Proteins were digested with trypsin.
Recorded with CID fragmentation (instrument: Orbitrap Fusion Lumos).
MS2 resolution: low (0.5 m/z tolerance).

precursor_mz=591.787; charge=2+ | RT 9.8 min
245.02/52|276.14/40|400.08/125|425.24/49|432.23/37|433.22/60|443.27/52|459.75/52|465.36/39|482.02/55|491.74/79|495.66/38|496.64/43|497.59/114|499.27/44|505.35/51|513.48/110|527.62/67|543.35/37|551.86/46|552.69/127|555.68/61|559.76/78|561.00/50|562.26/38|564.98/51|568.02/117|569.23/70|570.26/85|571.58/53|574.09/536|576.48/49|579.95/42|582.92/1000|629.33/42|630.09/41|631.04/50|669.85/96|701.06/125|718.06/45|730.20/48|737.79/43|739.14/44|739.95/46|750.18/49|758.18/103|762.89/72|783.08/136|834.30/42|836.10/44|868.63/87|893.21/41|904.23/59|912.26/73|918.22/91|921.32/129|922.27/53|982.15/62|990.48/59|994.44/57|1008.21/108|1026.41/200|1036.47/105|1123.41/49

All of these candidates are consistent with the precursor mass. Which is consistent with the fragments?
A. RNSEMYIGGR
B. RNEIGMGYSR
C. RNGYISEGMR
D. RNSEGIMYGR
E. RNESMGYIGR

Choice B (RNEIGMGYSR). Looking at matched b and y ions, we get 5 for A, 13 for B, 5 for C, 4 for D and 7 for E.

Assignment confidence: 0.99
Annotation:
mz,ion
245.02,y2-NH3
400.08,b3
425.24,y3
482.02,y4
570.26,b5
582.92,p-H2O 2+
669.85,y6
701.06,b6
758.18,b7
783.08,y7
904.23,b8-NH3
912.26,y8
921.32,b8
922.27,b8 M+1
1008.21,b9
1026.41,y9